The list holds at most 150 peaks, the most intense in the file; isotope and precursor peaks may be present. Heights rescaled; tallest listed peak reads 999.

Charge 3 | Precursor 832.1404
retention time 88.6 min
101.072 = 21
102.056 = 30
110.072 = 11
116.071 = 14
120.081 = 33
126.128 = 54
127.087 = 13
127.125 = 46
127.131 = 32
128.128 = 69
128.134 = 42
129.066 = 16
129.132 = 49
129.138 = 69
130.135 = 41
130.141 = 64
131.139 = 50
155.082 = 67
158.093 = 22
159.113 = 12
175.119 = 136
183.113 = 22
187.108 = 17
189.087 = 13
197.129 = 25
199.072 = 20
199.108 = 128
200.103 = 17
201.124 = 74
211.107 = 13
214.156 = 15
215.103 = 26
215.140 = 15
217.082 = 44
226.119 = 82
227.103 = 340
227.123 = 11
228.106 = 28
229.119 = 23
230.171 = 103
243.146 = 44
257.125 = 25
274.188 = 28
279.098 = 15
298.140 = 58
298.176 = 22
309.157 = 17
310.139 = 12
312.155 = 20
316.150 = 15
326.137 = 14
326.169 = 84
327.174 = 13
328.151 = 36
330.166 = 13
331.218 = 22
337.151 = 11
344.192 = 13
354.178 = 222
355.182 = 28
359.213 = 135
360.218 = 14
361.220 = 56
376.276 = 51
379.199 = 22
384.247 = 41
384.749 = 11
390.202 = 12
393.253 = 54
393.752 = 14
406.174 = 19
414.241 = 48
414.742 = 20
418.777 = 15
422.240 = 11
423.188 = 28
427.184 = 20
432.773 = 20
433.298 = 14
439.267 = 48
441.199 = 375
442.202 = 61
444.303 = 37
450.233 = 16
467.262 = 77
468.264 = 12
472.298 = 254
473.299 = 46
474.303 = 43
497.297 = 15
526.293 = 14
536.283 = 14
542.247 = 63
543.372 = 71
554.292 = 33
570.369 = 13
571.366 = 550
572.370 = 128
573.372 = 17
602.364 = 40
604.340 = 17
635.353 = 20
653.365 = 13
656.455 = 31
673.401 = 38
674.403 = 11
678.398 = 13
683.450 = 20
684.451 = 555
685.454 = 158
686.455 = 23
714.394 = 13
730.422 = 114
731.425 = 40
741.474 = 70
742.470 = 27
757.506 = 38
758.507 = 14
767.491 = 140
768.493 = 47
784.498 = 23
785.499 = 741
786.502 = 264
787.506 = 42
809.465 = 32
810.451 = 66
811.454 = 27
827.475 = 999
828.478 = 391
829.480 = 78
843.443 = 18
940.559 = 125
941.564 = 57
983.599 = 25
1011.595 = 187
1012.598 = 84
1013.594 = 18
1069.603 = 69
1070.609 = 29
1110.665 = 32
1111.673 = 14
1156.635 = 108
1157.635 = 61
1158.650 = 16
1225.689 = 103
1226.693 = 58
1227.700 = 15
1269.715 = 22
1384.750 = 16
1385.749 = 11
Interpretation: [+229.1629]-ELVITPEVDLSEIPGAQISVR
Posterior probability: 99%
Next best: nothing close
Mods: a TMT 6/10/11-plex tag on the N-terminus
Formula: C108[13C]4H189N26[15N]O36
Precursor error: +4.0 ppm
Intensity explained: 90%
Protein: Titin (Ttn, A2ASS6)
Location: 29345-29365
Measured neutral mass: 2493.399 Da
Order not shown by the fragments: P6-E7, Q17-I18
Annotated peaks: y1 175.119, y2 274.188, y3 361.220, y5 602.364, y6 673.401, y7 730.422, y8 827.475, y8²⁺ 414.241, y9 940.559, y10 1069.603, y11 1156.635, y12 1269.715, y13 1384.750, b1 359.213, b2 472.298, b3 571.366, b4 684.451, b5 785.499, b7 1011.595, b8 1110.665, b9 1225.689, y1-NH3 158.093, y3-NH3 344.192, y8-H2O 809.465, y8-NH3 810.451, b5-H2O 767.491, a1 331.218, a2 444.303, a3 543.372, a4 656.455, a5 757.506, a7 983.599, PG-CO internal 127.087, GA internal 129.066, PG internal 155.082, SV-CO internal 159.113, LS-H2O internal 183.113, SV internal 187.108, SE-CO internal 189.087, IT-H2O internal 197.129, SE-H2O internal 199.072, TP internal 199.108, AQ internal 200.103, LS internal 201.124, EV-H2O internal 211.107, VD internal 215.103, IT internal 215.140, SE internal 217.082, PGA internal 226.119, PE internal 227.103, EV internal 229.119, GAQ internal 257.125, DLS-H2O internal 298.140, TPE-H2O internal 310.139, LSE-H2O internal 312.155, DLS internal 316.150, PEV internal 326.169, TPE internal 328.151, LSE internal 330.166, PGAQ internal 354.178, PEVD internal 441.199, PGAQI internal 467.262, PGAQIS internal 554.292, immonium Q 101.072, immonium E 102.056, cleaved tag 230.171, tag reporter 126.128, tag reporter 127.125, tag reporter 127.131, tag reporter 128.128, tag reporter 128.134, tag reporter 129.132, tag reporter 129.138, tag reporter 130.135, tag reporter 130.141, tag reporter 131.139, PGA internal isotope 227.123, PE internal isotope 228.106, PEV internal isotope 327.174, PGAQ internal isotope 355.182, b1 isotope 360.218, y8²⁺ isotope 414.742, PEVD internal isotope 442.202, PGAQI internal isotope 468.264, b2 isotope 473.299, b3 isotope 572.370, b3 2nd isotope 573.372, y6 isotope 674.403, b4 isotope 685.454, b4 2nd isotope 686.455, y7 isotope 731.425, a5 isotope 758.507, b5-H2O isotope 768.493, b5 isotope 786.502, b5 2nd isotope 787.506, y8-NH3 isotope 811.454, y8 isotope 828.478, y8 2nd isotope 829.480, y9 isotope 941.564, b7 isotope 1012.598, b7 2nd isotope 1013.594, y10 isotope 1070.609, b8 isotope 1111.673, y11 isotope 1157.635, b9 isotope 1226.693, b9 2nd isotope 1227.700, y13 isotope 1385.749

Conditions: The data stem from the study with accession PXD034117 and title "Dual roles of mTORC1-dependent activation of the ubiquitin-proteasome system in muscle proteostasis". The origin of the sample is Mus musculus. Sample conditions: material: skeletal muscle. Peptides were produced with trypsin as the protease. Instrument used: Q Exactive HF.